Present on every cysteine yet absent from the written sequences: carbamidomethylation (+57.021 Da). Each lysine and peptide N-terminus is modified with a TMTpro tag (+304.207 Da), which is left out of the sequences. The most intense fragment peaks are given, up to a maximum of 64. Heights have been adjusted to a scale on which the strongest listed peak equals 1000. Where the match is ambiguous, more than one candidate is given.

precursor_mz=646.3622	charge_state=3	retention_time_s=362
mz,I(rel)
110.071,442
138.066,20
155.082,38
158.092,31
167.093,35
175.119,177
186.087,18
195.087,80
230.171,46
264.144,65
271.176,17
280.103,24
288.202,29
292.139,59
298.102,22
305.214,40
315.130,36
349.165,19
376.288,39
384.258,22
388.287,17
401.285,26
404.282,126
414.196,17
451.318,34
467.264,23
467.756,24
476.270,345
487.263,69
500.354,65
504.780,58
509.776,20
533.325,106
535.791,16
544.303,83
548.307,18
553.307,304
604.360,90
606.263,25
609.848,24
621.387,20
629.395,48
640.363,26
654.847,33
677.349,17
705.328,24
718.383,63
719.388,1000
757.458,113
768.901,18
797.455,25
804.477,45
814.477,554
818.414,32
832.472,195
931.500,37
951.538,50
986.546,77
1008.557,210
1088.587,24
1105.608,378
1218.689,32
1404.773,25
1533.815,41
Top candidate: VEADIPGHGQEVLIR [99%]
Mods: only the fixed ones | Explained intensity: 89% | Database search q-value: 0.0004 | From protein: Myoglobin (MB, P02144) | Position in protein: 18-32 | Organism: Homo sapiens | Measured neutral mass: 1936.065 Da
Peak annotations: 110.07 = imm(H), 155.08 = PG internal, 158.09 = y1-NH3+, 167.09 = GH-CO internal, 175.12 = y1+, 186.09 = GQ internal, 195.09 = GH internal, 271.18 = y2-NH3+, 288.20 = y2+, 292.14 = PGH internal, 305.21 = cleaved tag, 315.13 = GQE internal, 376.29 = a1+, 384.26 = y3-NH3+, 401.29 = y3+, 404.28 = b1+, 414.20 = GQEV internal, 467.26 = y8-H2O++, 467.76 = y8-NH3++, 476.27 = y8++, 500.35 = y4+, 504.78 = y9++, 533.33 = b2+, 544.30 = y10-H2O++, 553.31 = y10++, 604.36 = b3+, 606.26 = PGHGQE internal, 609.85 = y11++, 629.40 = y5+, 640.36 = precursor-H2O+++, 654.85 = b10++, 719.39 = b4+, 757.46 = y6+, 768.90 = b12++, 797.46 = y7-NH3+, 804.48 = a5+, 814.48 = y7+, 832.47 = b5+, 951.54 = y8+, 986.55 = b7+, 1008.56 = y9+, 1088.59 = y10-NH3+, 1105.61 = y10+, 1218.69 = y11+

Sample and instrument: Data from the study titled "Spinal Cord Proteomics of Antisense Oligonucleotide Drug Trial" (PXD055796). Source species: Homo sapiens. Sample details: run type: fraction series; material: spinal cord tissue; extract: high-pH reversed-phase peptide fraction; fraction: 56. Peptides were generated by digestion with trypsin. Which instrument and fragmentation? Orbitrap Astral and HCD.